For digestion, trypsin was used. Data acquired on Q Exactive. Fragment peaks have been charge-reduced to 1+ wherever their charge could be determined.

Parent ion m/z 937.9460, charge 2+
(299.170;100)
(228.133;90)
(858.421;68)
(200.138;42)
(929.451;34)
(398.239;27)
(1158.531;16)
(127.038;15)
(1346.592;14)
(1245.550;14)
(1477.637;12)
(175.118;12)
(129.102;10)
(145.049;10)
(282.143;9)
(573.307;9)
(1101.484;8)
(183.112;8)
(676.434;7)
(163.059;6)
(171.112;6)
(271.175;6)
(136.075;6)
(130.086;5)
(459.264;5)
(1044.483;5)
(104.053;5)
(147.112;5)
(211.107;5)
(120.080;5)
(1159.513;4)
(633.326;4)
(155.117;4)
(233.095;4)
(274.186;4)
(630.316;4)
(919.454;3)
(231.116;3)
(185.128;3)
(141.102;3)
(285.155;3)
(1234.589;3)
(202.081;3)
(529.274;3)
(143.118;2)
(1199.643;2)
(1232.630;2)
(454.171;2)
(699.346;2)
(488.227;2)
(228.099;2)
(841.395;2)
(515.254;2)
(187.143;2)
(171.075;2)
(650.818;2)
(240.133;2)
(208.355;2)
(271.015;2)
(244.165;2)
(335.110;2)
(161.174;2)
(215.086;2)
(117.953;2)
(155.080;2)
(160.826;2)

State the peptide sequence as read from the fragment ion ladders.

Converting the precursor at m/z 937.9460 (2+) to neutral mass gives 1873.877 Da.

Reading from the C-terminal end, the y series starts at water plus a proton (19.018):
y1 175.118: +156.100 = R
y2 274.186: +99.068 = V
y4 459.264: +185.078 = a mass that would fit A + N, or G + Q
y5 573.307: +114.043 = N
y(n) 858.421: +285.114 = a gap, left open
y(n) 929.451: +71.030 = A
y(n) 1044.483: +115.032 = D
y(n) 1158.531: +114.048 = a gap consistent with N, or G + G
y(n) 1245.550: +87.019 = S
y(n) 1346.592: +101.042 = T
y(n) 1477.637: +131.045 = M
MH+ exceeds the last y ion by 397.25, corresponding to a gap, left open

The b series is read from the N-terminus and starts from a proton (1.007):
b2 228.133: +227.126 = a mass that would fit A + R, or L/I + N, or Q + V
b3 299.170: +71.037 = A
b4 398.239: +99.069 = V
b5 529.274: +131.035 = M
b6 630.316: +101.042 = T

From these steps alone: <gap 227.126>AVMTS<gap 114.048>DA<gap 285.114>N<gap 185.078>VR.

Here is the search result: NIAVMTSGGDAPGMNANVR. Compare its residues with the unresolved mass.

227.126: NI, 227.127 by calculation
114.048: GG, 114.043 by calculation
285.114: PGM, 285.115 by calculation
185.078: AN, 185.080 by calculation
Whole peptide: calculated 1873.877 Da, measured 1873.877.

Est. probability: 99%
Matched peaks: 175.118 = y1; 274.186 = y2; 459.264 = y4; 573.307 = y5; 858.421 = y8; 929.451 = y9; 1044.483 = y10; 1101.484 = y11; 1158.531 = y12; 1245.550 = y13; 1346.592 = y14; 1477.637 = y15; 228.133 = b2; 299.170 = b3; 398.239 = b4; 529.274 = b5; 630.316 = b6; 841.395 = y8-NH3; 211.107 = b2-NH3; 282.143 = b3-NH3; 699.346 = b7-H2O; 200.138 = a2; 271.175 = a3; 143.118 = internal-AV-CO; 155.080 = internal-PG; 171.112 = internal-AV; 185.128 = internal-IA; 202.081 = internal-SGG; 215.086 = internal-MT-H2O; 231.116 = internal-VM; 233.095 = internal-MT; 285.155 = internal-ANV; 104.053 = immonium M